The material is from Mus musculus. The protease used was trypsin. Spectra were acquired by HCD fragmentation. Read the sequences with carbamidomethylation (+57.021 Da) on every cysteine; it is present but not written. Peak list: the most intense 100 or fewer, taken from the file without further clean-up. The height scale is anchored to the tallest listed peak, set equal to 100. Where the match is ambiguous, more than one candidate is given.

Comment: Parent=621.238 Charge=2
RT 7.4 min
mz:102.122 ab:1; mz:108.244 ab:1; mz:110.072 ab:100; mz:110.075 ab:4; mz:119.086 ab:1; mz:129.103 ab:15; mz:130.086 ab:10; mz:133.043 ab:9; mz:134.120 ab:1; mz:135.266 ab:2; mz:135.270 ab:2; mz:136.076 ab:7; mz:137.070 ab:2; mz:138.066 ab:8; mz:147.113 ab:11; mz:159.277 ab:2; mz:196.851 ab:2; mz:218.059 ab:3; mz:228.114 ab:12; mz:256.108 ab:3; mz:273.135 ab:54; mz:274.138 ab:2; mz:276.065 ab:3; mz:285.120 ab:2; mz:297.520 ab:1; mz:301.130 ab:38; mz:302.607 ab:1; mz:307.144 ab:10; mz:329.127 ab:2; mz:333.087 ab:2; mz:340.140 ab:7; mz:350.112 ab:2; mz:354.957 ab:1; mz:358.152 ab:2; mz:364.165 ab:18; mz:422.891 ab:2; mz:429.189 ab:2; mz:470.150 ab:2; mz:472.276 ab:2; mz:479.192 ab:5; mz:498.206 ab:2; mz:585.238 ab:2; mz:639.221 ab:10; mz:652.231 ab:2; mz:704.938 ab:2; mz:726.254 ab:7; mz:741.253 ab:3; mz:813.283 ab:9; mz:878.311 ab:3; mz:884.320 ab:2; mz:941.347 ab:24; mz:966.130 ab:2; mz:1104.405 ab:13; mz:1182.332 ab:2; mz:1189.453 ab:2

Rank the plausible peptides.
* HYGASSCDGCK | 99%

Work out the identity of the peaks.
110.072: H immonium, 129.103: y_1-H2O, 130.086: y_1-NH3, 133.043: C(cam) immonium, 136.076: Y immonium, 147.113: y_1, 218.059: internal GC, 273.135: a_2, 274.138: a_2 isotope, 276.065: internal CD, 301.130: b_2, 307.144: y_2, 333.087: internal CDG, 340.140: b_3-H2O, 358.152: b_3, 364.165: y_3, 429.189: b_4, 479.192: y_4, 498.206: b_5-H2O, 585.238: b_6-H2O, 639.221: y_5, 726.254: y_6, 813.283: y_7, 878.311: b_8, 884.320: y_8, 941.347: y_9, 1104.405: y_10

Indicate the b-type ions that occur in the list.
b2, b3, b4 and b8.

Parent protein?
Hepatocyte nuclear factor 4-alpha (Hnf4a, P49698), residues 71 to 81; it is shared, with other genes numbering 1.

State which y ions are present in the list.
y1, y2, y3, y4, y5, y6, y7, y8, y9 and y10.

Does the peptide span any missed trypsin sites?
Missed sites: 0.